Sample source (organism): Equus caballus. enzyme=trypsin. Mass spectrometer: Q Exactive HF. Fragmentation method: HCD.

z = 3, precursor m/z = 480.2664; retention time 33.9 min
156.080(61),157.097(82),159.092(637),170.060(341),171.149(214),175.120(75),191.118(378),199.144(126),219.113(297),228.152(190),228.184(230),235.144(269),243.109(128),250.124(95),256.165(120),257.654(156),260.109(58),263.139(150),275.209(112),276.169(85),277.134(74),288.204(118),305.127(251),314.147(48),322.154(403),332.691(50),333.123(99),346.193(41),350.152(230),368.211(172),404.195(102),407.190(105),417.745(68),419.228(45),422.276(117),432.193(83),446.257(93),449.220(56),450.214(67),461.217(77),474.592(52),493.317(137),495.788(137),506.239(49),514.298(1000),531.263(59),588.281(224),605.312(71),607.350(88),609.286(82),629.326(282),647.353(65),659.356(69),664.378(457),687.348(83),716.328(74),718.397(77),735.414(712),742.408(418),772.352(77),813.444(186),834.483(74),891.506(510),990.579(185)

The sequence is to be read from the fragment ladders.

A neutral mass of 1437.777 Da follows from the precursor at m/z 480.2664 with charge 3+.

y ladder from the C-terminus, baseline water + proton = 19.018:
y2 275.209: +256.191 = maybe K + K
y3 422.276: +147.067 = F
y4 493.317: +71.041 = A
y5 607.350: +114.033 = N
y6 664.378: +57.028 = G
y7 735.414: +71.036 = A
y8 834.483: +99.069 = V
y9 891.506: +57.023 = G
y10 990.579: +99.073 = V
MH+ exceeds the last y ion by 448.21, corresponding to unidentified residues

b series | from N-terminus | start H+ (1.007):
b2 350.152: +349.145 = a gap consistent with W + Y
b3 449.220: +99.068 = V
b 605.312: +156.092 = a gap consistent with R, or G + V

Result: [gap 349.145]VVGVAGNAF[gap 256.191], incomplete where a mass is shown.

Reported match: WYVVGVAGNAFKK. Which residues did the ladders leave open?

- WY: calculated 349.143, observed 349.145
- KK: calculated 256.190, observed 256.191
The whole peptide comes to 1437.777 Da, against 1437.777 measured.

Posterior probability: 99%
Assigned peaks: immonium W (159.09), int AGN (243.11), int VVG (256.17), y2 (275.21), int AGNA (314.15), a2 (322.15), y6 2+ (332.69), b2 (350.15), y7 2+ (368.21), y8 2+ (417.75), int YVVG (419.23), y3 (422.28), y9 2+ (446.26), b3 (449.22), p-NH3 3+ (474.59), y4 (493.32), y10 2+ (495.79), b5 (605.31), y5 (607.35), y6-NH3 (647.35), y6 (664.38), y7-NH3 (718.40), y7 (735.41), y8 (834.48), y9 (891.51), y10 (990.58)
Probably co-isolated: FAIDPELR/2 at m/z 480.76, with y1 (175.12), b2 (219.11), y2 (288.20), y4 (514.30), y5 (629.33), y6 (742.41), y7 (813.44)